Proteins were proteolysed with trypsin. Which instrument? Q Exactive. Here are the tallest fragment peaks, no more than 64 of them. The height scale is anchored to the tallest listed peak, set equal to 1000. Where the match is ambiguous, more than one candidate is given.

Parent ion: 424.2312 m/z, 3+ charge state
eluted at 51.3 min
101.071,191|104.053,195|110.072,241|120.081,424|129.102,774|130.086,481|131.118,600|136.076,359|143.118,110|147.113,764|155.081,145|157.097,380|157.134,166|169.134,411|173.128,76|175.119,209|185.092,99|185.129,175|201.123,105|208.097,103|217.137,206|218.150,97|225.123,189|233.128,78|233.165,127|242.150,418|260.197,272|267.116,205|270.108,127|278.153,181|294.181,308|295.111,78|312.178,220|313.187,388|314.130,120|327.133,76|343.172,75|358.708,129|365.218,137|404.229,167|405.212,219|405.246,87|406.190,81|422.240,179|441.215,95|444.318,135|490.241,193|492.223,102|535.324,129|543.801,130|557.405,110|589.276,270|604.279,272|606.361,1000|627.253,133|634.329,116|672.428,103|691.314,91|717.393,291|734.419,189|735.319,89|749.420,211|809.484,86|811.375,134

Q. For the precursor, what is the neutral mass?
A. With 1.00728 as the proton mass, (m/z − 1.00728) × 3 = 1269.672 Da.

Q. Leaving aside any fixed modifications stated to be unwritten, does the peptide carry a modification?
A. None to report.

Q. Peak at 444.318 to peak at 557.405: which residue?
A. For a gap of 113.087, the match is leucine or isoleucine (L/I), with residue mass 113.084.

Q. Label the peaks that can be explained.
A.
* 147.11 = y1 +K
* 260.20 = y2 +L
* 444.32 = y4 +AL
* 557.41 = y5 +I
* 672.43 = y6 +D
* 809.48 = y7 +H
* 405.25 = y7 2+
* 543.80 = y9 2+ +YN
* 185.09 = b2 +SP
* 129.10 = y1-H2O
* 130.09 = y1-NH3
* 157.10 = a2
* 627.25 = int PYNHD
* 110.07 = imm H
* 136.08 = imm Y

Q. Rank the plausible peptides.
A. SPYNHDIALLK [0.99]

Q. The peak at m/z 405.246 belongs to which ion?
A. m/z: 405.246 | Ion: y7 2+ | Description: the last 7 residues (HDIALLK), charge 2+

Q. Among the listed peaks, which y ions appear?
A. y1, y2, y4, y5, y6, y7 and y9.

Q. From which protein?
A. Coagulation factor IX (f9b, A0A8P4GRJ5), residues 416 to 426.